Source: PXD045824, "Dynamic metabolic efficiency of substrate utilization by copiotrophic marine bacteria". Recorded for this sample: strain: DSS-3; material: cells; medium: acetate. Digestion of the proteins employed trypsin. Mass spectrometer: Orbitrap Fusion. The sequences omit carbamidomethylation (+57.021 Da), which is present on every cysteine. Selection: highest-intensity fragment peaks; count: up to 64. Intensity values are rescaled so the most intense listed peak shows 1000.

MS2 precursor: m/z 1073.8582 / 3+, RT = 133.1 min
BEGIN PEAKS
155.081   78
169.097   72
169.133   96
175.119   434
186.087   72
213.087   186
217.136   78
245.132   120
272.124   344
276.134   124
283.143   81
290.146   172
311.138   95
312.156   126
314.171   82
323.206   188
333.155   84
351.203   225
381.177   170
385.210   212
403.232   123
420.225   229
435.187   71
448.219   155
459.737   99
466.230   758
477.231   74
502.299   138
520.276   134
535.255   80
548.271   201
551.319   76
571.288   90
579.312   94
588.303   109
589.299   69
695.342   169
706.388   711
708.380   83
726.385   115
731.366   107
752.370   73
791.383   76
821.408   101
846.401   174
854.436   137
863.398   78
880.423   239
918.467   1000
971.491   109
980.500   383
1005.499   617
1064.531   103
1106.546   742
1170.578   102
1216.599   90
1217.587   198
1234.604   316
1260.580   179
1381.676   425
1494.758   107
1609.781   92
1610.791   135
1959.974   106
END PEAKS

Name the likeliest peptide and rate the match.
AAELYFGQPDPAPGPVDIFQTSPDGFVIDR
Conf.: near certain, 99%
Other candidates: -

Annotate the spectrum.
internal PG: 155.08
internal PA: 169.10
y1: 175.12
internal GQ: 186.09
internal PD: 213.09
b3: 272.12
internal FQ: 276.13
internal GQP: 283.14
y2: 290.15
internal YF: 311.14
internal PVD: 312.16
internal AEL: 314.17
internal FGQ: 333.16
internal PGPV: 351.20
internal PDPA: 381.18
b4: 385.21
y3: 403.23
internal PAPGP: 420.23
y8++: 459.74
internal PGPVD: 466.23
internal AELY: 477.23
y4: 502.30
a5: 520.28
internal PDPAPG: 535.26
b5: 548.27
internal PGPVDI: 579.31
b6: 695.34
y6: 706.39
y7: 821.41
b8-NH3: 863.40
b8: 880.42
y8: 918.47
y18-H2O++: 971.49
y18++: 980.50
y9: 1005.50
y20++: 1064.53
y10: 1106.55
y22++: 1170.58
y11-H2O: 1216.60
y11-NH3: 1217.59
y11: 1234.60
b12: 1260.58
y12: 1381.68
y13: 1494.76
y14: 1609.78
b16: 1610.79
y18: 1959.97

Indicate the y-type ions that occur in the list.
y1, y2, y3, y4, y6, y7, y8, y9, y10, y11, y12, y13, y14, y18, y20 and y22.